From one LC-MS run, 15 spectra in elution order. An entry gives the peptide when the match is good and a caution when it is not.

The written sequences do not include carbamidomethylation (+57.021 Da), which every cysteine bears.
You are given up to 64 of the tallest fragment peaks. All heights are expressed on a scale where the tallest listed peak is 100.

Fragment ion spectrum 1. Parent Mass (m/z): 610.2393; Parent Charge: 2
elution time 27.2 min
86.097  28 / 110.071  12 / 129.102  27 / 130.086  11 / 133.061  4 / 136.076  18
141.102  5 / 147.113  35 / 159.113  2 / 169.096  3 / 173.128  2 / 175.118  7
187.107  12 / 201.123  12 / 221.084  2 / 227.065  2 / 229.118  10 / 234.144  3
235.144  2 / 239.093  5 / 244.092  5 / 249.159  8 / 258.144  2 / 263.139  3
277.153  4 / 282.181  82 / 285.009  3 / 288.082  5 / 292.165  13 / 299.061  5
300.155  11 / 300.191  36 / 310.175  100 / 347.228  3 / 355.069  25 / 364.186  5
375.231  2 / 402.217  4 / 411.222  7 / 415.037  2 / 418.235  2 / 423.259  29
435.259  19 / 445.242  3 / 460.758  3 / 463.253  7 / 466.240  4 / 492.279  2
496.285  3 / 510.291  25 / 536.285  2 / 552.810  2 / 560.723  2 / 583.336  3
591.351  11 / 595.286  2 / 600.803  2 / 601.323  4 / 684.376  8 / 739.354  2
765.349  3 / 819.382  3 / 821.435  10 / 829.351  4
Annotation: 175.118 is y1, 466.240 is y4, 595.286 is y5, 829.351 is y7, 244.092 is b2, 765.349 is y7-CH4SO, 227.065 is b2-NH3
Best candidate: DQM(ox)SM(ox)EGFSR
Confidence in the match: 90%
Mass error: -0.4 ppm
Explained intensity: 4%
Backbone bonds with an ion: 5 of 9
Taxon: Mus musculus
Neutral mass: 1218.464 Da
Order taken from the database: D1-Q2, S4-M5, G7-S9

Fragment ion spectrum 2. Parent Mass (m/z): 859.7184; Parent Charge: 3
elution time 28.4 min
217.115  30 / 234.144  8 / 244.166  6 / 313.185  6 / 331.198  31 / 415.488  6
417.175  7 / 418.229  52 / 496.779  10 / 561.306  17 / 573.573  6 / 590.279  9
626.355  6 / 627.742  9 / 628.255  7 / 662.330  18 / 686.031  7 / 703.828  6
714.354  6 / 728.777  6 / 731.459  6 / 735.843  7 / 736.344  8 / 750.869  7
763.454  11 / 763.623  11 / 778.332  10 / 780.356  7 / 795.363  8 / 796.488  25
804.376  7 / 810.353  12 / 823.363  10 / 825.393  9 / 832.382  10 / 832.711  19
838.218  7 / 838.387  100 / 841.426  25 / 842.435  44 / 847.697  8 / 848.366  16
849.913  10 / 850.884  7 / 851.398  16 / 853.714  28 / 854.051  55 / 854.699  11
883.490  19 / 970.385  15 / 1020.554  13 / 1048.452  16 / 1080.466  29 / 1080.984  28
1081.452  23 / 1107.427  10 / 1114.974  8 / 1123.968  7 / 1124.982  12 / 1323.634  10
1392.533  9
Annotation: 234.144 is y2, 331.198 is y3, 418.229 is y4, 590.279 is y6, 810.353 is y8, 970.385 is y9, 1107.427 is y10, 627.742 is y11++, 728.777 is y13++, 626.355 is b6, 883.490 is b9, 1020.554 is b10, 561.306 is b11++, 1323.634 is b13, 662.330 is b13++, 735.843 is b14++, 804.376 is b15++, 1080.466 is b20++, 1123.968 is b21++, 217.115 is y2-NH3, 313.185 is y3-H2O, 1392.533 is y13-CH4SO, 795.363 is b15-H2O++, 1114.974 is b21-H2O++, 853.714 is parent-H2O+++, 854.051 is parent-NH3+++, 736.344 is b14++ isotope
Best candidate: AVGRLEAVSHTSDM(ox)HCGYGDSPSK
Confidence in the match: 99%
Mass error: -1.9 ppm
Explained intensity: 46%
Backbone bonds with an ion: 12 of 23
Taxon: Mus musculus
Neutral mass: 2576.133 Da
Order taken from the database: A1-E6, A7-S9, S12-D13, G17-Y18, G19-D20, S23-K24

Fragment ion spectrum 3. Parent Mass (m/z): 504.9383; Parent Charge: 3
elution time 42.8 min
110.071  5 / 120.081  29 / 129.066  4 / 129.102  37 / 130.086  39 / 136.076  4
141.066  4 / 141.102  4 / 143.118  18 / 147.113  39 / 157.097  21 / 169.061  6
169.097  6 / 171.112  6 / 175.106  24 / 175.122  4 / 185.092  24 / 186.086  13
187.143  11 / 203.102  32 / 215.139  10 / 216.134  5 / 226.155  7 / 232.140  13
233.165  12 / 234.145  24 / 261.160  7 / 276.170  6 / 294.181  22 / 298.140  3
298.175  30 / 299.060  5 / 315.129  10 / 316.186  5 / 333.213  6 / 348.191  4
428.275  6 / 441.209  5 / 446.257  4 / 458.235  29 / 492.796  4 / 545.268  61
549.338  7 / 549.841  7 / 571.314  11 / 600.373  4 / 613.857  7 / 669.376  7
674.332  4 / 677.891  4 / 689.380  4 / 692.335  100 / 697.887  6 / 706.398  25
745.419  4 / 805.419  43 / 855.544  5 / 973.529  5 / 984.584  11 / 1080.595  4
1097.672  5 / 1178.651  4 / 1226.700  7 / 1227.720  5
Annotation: 147.113 is y1, 745.419 is y6, 973.529 is y8, 571.314 is y10++, 171.112 is b2, 129.102 is y1-H2O, 130.086 is y1-NH3, 143.118 is a2
Best candidate: GLSNPAEVEALREK
Confidence in the match: 90%
Mass error: -0.9 ppm
Explained intensity: 18%
Backbone bonds with an ion: 5 of 13
Taxon: Mus musculus
Neutral mass: 1511.793 Da
Order taken from the database: G1-L2, S3-N4, P5-A6, E7-V8, E9-E13
Probable co-eluting peptide: VGQEIEVRPGIVSK, charge 3, m/z 504.29; its peaks: 157.097 is b2, 234.145 is y2, 333.213 is y3, 600.373 is y6, 855.544 is y8, 984.584 is y9, 1097.672 is y10, 1178.651 is b11

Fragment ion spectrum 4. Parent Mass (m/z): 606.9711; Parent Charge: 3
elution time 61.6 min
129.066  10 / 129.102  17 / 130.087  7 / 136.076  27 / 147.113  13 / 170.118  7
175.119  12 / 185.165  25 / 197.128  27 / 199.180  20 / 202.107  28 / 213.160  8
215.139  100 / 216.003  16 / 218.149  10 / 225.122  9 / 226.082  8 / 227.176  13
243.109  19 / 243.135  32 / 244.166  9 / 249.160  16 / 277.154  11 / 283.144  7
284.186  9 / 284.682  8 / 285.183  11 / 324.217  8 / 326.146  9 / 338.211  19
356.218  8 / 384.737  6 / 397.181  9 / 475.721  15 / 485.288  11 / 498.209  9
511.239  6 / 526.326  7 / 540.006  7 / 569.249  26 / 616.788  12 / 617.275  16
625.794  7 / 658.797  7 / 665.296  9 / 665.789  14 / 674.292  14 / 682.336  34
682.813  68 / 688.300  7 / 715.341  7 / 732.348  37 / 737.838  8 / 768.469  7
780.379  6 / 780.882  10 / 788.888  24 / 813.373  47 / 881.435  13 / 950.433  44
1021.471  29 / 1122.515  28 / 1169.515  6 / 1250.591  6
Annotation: 175.119 is y1, 498.209 is y3, 569.249 is y4, 682.336 is y5, 813.373 is y6, 950.433 is y7, 475.721 is y7++, 1021.471 is y8, 511.239 is y8++, 1122.515 is y9, 1250.591 is y10, 625.794 is y10++, 682.813 is y11++, 732.348 is y12++, 788.888 is y13++, 243.135 is b2, 356.218 is b3, 616.788 is y10-H2O++, 617.275 is y10-NH3++, 674.292 is y11-NH3++, 780.379 is y13-NH3++, 225.122 is b2-H2O, 338.211 is b3-H2O, 215.139 is a2, 185.165 is LV-CO internal, 199.180 is IL-CO internal, 213.160 is LV internal, 227.176 is IL internal, 243.109 is NQ internal, 136.076 is Imm-Y, 780.882 is y13-NH3++ isotope
Best candidate: EILVNQTAHMLACYR
Confidence in the match: 99%
Mass error: -0.1 ppm
Explained intensity: 68%
Backbone bonds with an ion: 12 of 14
Taxon: Mus musculus
Neutral mass: 1817.891 Da
Order taken from the database: E1-I2, C13-Y14

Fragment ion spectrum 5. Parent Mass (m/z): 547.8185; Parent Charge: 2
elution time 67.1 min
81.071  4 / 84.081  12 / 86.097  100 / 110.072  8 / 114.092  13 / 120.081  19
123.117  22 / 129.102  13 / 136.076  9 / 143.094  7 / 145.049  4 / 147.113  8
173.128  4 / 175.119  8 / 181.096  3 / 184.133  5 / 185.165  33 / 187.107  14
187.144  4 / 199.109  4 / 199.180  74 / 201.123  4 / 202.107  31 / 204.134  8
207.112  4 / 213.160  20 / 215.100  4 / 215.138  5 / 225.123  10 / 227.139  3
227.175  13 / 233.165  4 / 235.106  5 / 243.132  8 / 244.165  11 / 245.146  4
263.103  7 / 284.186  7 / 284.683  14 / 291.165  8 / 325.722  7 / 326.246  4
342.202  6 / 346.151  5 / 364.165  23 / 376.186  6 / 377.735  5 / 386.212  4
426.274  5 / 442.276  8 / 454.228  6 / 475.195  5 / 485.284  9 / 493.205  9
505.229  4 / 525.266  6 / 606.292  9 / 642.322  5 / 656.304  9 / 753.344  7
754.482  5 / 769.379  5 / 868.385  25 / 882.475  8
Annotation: 147.113 is y1, 204.134 is y2, 291.165 is y3, 454.228 is y4, 525.266 is y5, 656.304 is y6, 882.475 is y8, 213.160 is b2, 326.246 is b3, 129.102 is y1-H2O, 187.107 is y2-NH3, 185.165 is a2, 84.081 is Imm-K-NH3, 86.097 is Imm-L/I, 136.076 is Imm-Y
Best candidate: IVLLMAYSGK
Confidence in the match: 99%
Mass error: +1.7 ppm
Explained intensity: 36%
Backbone bonds with an ion: 8 of 9
Taxon: Mus musculus
Neutral mass: 1093.622 Da
Order taken from the database: I1-V2

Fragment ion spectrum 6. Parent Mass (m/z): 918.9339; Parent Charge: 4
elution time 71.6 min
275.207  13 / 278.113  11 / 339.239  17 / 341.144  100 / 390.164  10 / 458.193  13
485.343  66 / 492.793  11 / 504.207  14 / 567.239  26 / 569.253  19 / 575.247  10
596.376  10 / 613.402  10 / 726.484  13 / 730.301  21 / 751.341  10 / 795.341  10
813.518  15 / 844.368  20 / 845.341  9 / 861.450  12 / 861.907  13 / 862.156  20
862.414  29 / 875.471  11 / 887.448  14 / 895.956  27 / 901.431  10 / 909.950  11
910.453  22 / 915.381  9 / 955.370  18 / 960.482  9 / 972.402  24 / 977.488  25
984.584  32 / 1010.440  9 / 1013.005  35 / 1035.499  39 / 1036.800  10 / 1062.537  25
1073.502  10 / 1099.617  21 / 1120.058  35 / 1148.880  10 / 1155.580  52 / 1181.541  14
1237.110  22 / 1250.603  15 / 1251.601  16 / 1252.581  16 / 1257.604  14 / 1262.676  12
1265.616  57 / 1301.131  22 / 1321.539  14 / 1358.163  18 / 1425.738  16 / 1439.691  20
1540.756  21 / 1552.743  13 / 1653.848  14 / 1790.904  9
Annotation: 275.207 is y2, 485.343 is y4, 613.402 is y5, 726.484 is y6, 813.518 is y7, 984.584 is y9, 492.793 is y9++, 1099.617 is y10, 1262.676 is y11, 1425.738 is y12, 1540.756 is y13, 1653.848 is y14, 1790.904 is y15, 895.956 is y15++, 977.488 is y16++, 1013.005 is y17++, 1062.537 is y18++, 1120.058 is y19++, 1155.580 is y20++, 1237.110 is y21++, 1265.616 is y22++, 1301.131 is y23++, 1358.163 is y24++, 1439.691 is y25++, 1552.743 is y27++, 1035.499 is y27+++, 1073.502 is y28+++, 1148.880 is y30+++, 861.907 is y30++++, 569.253 is b5, 795.341 is b7, 1010.440 is b18++, 596.376 is y5-NH3, 887.448 is y15-NH3++, 278.113 is YN internal, 339.239 is PLK internal, 341.144 is PEN internal, 390.164 is PEY internal, 504.207 is NPEY internal, 567.239 is PENPE internal, 575.247 is PEYNA internal, 730.301 is PENPEY internal, 862.156 is y30++++ isotope, 862.414 is y30++++ 2nd isotope
Best candidate: VEPENPEYNAGYADVAYHLDYYDGNSLQPLKK
Confidence in the match: 99%
Mass error: +0.2 ppm
Explained intensity: 78%
Backbone bonds with an ion: 25 of 31
Taxon: Mus musculus
Neutral mass: 3671.706 Da
Order taken from the database: V1-E2, P3-E4, P6-E7, G24-N25, P29-L30

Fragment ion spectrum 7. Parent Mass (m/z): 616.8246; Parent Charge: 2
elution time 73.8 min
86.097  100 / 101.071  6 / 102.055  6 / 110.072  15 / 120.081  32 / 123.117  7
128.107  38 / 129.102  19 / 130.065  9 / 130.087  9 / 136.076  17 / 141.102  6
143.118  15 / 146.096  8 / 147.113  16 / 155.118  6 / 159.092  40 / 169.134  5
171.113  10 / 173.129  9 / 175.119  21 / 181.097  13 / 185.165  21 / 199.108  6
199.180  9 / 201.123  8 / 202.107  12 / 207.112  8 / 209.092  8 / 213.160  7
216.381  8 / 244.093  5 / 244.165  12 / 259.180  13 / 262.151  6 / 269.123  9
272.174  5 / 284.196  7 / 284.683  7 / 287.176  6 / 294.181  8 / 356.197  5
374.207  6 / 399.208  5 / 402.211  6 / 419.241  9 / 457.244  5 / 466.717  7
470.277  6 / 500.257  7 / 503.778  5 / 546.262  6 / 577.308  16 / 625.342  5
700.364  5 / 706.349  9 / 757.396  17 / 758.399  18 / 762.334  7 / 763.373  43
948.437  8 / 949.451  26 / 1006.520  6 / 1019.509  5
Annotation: 175.119 is y1, 419.241 is y3, 577.308 is y5, 706.349 is y6, 763.373 is y7, 949.451 is y8, 171.113 is b2, 284.196 is b3, 470.277 is b4, 402.211 is y3-NH3, 466.717 is y8-NH3++, 143.118 is a2, 181.097 is TP-H2O internal, 199.108 is TP internal, 244.093 is GEG internal, 86.097 is Imm-L/I, 102.055 is Imm-E, 120.081 is Imm-F, 159.092 is Imm-W
Best candidate: LGIWGEGTPFR
Confidence in the match: 99%
Mass error: -0.3 ppm
Explained intensity: 47%
Backbone bonds with an ion: 7 of 10
Neutral mass: 1231.635 Da
Order taken from the database: L1-G2, G7-T8, P9-F10

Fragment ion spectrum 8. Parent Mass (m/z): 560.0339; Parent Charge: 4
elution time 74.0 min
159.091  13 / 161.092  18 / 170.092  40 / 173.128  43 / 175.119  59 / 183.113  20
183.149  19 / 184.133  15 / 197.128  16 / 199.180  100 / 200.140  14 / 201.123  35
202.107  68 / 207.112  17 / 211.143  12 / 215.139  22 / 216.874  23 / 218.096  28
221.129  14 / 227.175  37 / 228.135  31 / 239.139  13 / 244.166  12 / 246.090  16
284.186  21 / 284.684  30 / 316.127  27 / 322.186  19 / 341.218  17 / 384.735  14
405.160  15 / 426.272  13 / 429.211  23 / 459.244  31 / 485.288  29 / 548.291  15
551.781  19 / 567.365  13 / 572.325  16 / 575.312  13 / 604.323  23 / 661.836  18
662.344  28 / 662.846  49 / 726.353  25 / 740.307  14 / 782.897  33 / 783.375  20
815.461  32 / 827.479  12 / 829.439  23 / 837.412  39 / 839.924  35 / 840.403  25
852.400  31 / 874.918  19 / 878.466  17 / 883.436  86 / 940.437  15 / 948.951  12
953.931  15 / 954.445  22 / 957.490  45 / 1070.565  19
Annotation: 175.119 is y1, 322.186 is y2, 459.244 is y3, 572.325 is y4, 829.439 is y6, 957.490 is y7, 1070.565 is y8, 604.323 is y9++, 661.836 is y10++, 726.353 is y11++, 782.897 is y12++, 839.924 is y13++, 883.436 is y14++, 948.951 is y15++, 227.175 is b2, 341.218 is b3, 874.918 is y14-NH3++, 940.437 is y15-NH3++, 199.180 is a2, 662.344 is y10++ isotope
Best candidate: LLNMSNLEDHIQQEIHFR
Confidence in the match: 99%
Mass error: +0.3 ppm
Explained intensity: 40%
Backbone bonds with an ion: 15 of 17
Taxon: Mus musculus
Neutral mass: 2236.106 Da
Order taken from the database: Q13-E14

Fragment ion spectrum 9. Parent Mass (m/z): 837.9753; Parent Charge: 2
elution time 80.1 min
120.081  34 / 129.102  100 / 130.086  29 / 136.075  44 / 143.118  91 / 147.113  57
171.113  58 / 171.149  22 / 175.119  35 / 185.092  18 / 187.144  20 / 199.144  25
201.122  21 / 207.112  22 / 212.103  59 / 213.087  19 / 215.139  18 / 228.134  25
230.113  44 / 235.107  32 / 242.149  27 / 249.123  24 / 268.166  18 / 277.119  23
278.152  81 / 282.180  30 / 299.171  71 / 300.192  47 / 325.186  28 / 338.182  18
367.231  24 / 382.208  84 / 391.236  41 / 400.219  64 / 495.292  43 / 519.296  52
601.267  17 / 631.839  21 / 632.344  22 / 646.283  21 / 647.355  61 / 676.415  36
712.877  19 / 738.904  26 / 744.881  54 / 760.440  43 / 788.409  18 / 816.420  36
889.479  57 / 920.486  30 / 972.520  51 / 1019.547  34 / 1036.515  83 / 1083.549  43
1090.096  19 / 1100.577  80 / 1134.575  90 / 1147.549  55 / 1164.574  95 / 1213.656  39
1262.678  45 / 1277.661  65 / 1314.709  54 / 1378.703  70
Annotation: 175.119 is y1, 676.415 is y6, 920.486 is y8, 1019.547 is y9, 1134.575 is y10, 1262.678 is y11, 631.839 is y11++, 738.904 is y13++, 199.144 is b2, 300.192 is b3, 282.180 is b3-H2O, 171.149 is a2, 120.081 is Imm-F, 632.344 is y11++ isotope
Best candidate: VVTLKDVEDGAFLLR
Confidence in the match: 99%
Mass error: +0.5 ppm
Explained intensity: 18%
Backbone bonds with an ion: 8 of 14
Neutral mass: 1673.936 Da
Order taken from the database: E8-D9, G10-L14

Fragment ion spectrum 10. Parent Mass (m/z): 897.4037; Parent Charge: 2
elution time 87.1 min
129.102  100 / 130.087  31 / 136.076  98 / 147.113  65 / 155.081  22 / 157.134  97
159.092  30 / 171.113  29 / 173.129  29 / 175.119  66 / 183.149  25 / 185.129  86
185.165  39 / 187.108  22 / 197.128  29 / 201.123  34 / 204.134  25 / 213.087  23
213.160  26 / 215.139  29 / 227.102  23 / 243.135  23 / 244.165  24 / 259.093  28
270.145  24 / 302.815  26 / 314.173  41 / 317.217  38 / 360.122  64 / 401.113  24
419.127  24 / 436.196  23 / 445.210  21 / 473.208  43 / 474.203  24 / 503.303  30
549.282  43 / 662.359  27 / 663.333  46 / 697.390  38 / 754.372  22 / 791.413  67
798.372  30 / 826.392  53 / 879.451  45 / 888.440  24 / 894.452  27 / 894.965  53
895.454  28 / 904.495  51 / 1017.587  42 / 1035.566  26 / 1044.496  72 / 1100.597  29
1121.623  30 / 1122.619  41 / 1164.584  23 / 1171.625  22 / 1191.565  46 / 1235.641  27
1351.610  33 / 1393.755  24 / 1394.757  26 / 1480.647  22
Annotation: 147.113 is y1, 317.217 is y3, 503.303 is y4, 663.333 is y5, 826.392 is y6, 1044.496 is y8, 1191.565 is y9, 1351.610 is y10, 1480.647 is y11, 185.129 is b2, 314.173 is b3, 129.102 is y1-H2O, 130.087 is y1-NH3, 157.134 is a2, 401.113 is EEC-H2O internal, 419.127 is EEC internal, 136.076 is Imm-Y, 159.092 is Imm-W
Best candidate: ALEECFFAYCWAVK
Confidence in the match: 99%
Mass error: -1.4 ppm
Explained intensity: 39%
Backbone bonds with an ion: 10 of 13
Taxon: Mus musculus
Neutral mass: 1792.793 Da
Order taken from the database: A1-L2, F7-A8, A12-V13
Probable co-eluting peptide: GVGTDEAM(ox)LIEILCTR, charge 2, m/z 897.44; its peaks: 175.119 is y1, 436.196 is y3, 549.282 is y4, 791.413 is y6, 904.495 is y7

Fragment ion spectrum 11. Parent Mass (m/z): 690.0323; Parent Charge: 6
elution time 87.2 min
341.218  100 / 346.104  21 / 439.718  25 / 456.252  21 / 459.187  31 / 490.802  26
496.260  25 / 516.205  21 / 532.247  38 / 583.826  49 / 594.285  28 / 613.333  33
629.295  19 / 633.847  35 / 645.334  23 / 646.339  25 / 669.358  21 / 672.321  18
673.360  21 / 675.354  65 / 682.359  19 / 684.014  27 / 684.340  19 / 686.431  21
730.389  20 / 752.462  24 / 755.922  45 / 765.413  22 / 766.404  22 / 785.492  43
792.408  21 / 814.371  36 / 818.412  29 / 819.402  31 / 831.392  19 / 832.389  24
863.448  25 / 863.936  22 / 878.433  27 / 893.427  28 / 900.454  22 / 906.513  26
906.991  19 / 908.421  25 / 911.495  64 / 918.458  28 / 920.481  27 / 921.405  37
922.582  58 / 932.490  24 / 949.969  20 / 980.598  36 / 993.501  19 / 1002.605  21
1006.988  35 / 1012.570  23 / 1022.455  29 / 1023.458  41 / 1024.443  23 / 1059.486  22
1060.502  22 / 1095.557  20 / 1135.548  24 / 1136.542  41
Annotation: 1002.605 is y9, 755.922 is y14++, 878.433 is b7, 439.718 is b7++, 496.260 is b8++, 893.427 is b15++, 949.969 is b16++, 1006.988 is b17++
Best candidate: HRPDLCVIWVDAHADINTPLTTVSGNIHGQPLSFLIK
Confidence in the match: 60%
Not ruled out: other (prob. 40%)
Neutral mass: 4134.150 Da

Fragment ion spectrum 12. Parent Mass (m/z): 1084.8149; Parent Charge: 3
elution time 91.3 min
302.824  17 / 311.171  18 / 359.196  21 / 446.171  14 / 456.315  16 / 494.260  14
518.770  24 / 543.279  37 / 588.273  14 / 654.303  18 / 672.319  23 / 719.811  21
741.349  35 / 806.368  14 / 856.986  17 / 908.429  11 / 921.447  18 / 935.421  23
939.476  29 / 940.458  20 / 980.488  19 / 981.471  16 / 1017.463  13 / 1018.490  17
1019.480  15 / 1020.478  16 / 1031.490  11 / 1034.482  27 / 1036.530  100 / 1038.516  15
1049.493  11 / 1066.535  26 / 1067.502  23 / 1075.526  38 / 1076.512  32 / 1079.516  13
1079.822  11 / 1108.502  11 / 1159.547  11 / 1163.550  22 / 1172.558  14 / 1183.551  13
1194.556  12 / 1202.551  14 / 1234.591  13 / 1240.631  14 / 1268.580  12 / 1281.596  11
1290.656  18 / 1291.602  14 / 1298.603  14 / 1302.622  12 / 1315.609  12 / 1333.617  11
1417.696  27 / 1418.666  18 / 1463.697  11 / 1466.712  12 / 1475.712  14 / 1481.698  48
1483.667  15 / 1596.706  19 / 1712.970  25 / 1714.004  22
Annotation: 359.196 is y3, 543.279 is y5, 672.319 is y6, 939.476 is y9, 1036.530 is y10, 518.770 is y10++, 1183.551 is y11, 1481.698 is y14, 741.349 is y14++, 1596.706 is y15, 311.171 is b3, 588.273 is b5, 806.368 is b7, 935.421 is b8, 1034.482 is b9, 1163.550 is b10, 1291.602 is b11, 654.303 is y6-H2O, 1417.696 is y14-CH4SO, 1463.697 is y14-H2O, 1017.463 is b9-NH3, 446.171 is PSNM(ox) internal, 494.260 is PPGIE internal
Best candidate: NPVNYFAEVEQM(ox)AFDPSNM(ox)PPGIEPSPDK
Confidence in the match: 90%
Mass error: -6.1 ppm
Explained intensity: 46%
Backbone bonds with an ion: 15 of 28
Taxon: Mus musculus
Neutral mass: 3251.423 Da
Order taken from the database: N1-V3, N4-Y5, F6-A7, M12-F14, P16-N18, P21-I23, P25-S26, P27-K29

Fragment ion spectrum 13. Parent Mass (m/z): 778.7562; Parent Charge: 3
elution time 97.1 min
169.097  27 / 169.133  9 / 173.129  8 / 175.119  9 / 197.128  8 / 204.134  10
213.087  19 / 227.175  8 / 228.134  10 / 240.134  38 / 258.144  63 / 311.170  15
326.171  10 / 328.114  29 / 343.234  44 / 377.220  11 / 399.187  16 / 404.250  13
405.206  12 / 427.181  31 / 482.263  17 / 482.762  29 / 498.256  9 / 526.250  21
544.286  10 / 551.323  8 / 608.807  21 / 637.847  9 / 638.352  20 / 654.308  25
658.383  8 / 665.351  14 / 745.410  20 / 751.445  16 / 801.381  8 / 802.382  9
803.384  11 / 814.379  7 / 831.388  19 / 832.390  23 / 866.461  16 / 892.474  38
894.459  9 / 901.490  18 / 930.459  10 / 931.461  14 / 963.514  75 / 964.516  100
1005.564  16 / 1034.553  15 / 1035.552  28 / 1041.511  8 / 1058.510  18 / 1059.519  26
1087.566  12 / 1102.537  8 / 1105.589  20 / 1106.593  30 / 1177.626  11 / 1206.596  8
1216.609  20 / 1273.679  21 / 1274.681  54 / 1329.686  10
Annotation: 343.234 is y3, 658.383 is y6, 745.410 is y7, 892.474 is y8, 1005.564 is y9, 901.490 is b8, 1087.566 is b9, 544.286 is b9++, 1216.609 is b10, 608.807 is b10++, 1329.686 is b11, 665.351 is b11++, 894.459 is b15-H2O++
Best candidate: YQGRPVSLWELLFSESVPVK
Confidence in the match: 90%
Mass error: +2.1 ppm
Explained intensity: 19%
Backbone bonds with an ion: 8 of 19
Taxon: Mus musculus
Neutral mass: 2333.247 Da
Order taken from the database: Y1-L8, E15-V17, P18-K20
Probable co-eluting peptide: SGLFPDDVVQPAAAPDLSFSLGK, charge 3, m/z 777.74; its peaks: 204.134 is y2, 258.144 is b3, 404.250 is y4, 638.352 is y6, 831.388 is b8, 866.461 is y8, 930.459 is b9, 963.514 is y9, 1034.553 is y10, 1058.510 is b10, 1105.589 is y11, 1273.679 is y13

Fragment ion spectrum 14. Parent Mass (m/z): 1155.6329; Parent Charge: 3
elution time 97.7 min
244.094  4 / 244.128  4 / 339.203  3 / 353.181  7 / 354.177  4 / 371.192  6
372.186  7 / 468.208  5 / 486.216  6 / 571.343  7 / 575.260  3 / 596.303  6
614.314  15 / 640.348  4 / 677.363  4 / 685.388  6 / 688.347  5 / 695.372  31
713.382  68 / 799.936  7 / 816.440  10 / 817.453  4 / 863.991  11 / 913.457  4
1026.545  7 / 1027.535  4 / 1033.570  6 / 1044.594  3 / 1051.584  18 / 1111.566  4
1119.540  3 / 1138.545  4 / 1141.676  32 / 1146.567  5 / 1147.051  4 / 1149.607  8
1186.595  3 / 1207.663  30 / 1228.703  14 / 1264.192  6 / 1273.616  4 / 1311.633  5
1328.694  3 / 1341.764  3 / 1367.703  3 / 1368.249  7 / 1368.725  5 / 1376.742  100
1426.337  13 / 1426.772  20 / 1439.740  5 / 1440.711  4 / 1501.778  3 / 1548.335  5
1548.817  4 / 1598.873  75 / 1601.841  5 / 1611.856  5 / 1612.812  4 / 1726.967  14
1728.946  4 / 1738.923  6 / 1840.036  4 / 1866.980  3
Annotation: 1141.676 is y10, 571.343 is y10++, 1228.703 is y11, 1341.764 is y12, 1598.873 is y14, 799.936 is y14++, 1726.967 is y15, 863.991 is y15++, 1840.036 is y16, 1207.663 is y21++, 1264.192 is y22++, 1376.742 is y24++, 1611.856 is y28++, 371.192 is b3, 486.216 is b4, 614.314 is b5, 713.382 is b6, 1051.584 is b9, 1439.740 is b13, 1738.923 is b15, 1866.980 is b16, 1368.249 is y24-NH3++, 353.181 is b3-H2O, 468.208 is b4-H2O, 596.303 is b5-H2O, 695.372 is b6-H2O, 1033.570 is b9-H2O, 685.388 is a6, 1149.607 is parent-H2O+++, 244.094 is QD internal, 244.128 is DK internal, 339.203 is PQL internal, 372.186 is QDK internal, 575.260 is PGFSW internal, 640.348 is PQLPGF internal, 688.347 is PGFSWI internal
Best candidate: ELQDKVPQLPGFSWIKPCLSPPNIVYIGLR
Confidence in the match: 90%
Mass error: +2.3 ppm
Explained intensity: 79%
Backbone bonds with an ion: 14 of 29
Taxon: Mus musculus
Neutral mass: 3463.877 Da
Order taken from the database: E1-L2, P7-Q8, P10-S13, P17-C18, P21-R30

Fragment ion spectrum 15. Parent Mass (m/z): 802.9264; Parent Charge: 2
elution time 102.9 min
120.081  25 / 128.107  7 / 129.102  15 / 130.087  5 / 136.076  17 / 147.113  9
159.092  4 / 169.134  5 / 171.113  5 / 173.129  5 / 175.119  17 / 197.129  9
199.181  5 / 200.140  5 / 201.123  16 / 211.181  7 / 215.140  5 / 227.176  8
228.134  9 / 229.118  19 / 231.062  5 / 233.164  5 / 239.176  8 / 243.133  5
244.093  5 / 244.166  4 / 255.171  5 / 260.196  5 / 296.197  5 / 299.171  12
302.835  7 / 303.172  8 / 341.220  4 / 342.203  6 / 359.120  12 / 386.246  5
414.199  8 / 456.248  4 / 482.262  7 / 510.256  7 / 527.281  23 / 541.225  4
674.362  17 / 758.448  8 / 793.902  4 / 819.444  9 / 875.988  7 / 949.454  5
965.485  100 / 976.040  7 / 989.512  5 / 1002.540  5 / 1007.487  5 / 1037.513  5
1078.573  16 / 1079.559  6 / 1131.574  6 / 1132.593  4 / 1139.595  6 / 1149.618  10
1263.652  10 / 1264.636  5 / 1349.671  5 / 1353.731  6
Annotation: 175.119 is y1, 965.485 is y8, 1078.573 is y9, 1149.618 is y10, 1263.652 is y11, 229.118 is b2, 342.203 is b3, 456.248 is b4, 527.281 is b5, 1132.593 is y10-NH3, 510.256 is b5-NH3, 201.123 is a2, 199.181 is LL-CO internal, 200.140 is LN-CO internal, 227.176 is LL internal, 228.134 is LN internal, 299.171 is LNA internal, 341.220 is LLN internal, 120.081 is Imm-F
Best candidate: DLLNALPSMFINTR
Confidence in the match: 90%
Mass error: -0.6 ppm
Explained intensity: 50%
Backbone bonds with an ion: 6 of 13
Taxon: Mus musculus
Neutral mass: 1603.838 Da
Order taken from the database: D1-L2, P7-T13

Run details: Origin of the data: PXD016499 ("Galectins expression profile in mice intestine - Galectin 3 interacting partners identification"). Biological source: Mus musculus. Recorded for this sample: strain: C57BL/6; material: jejunum enterocytes. The enzyme used for digestion was trypsin. Tandem mass spectra were obtained by HCD.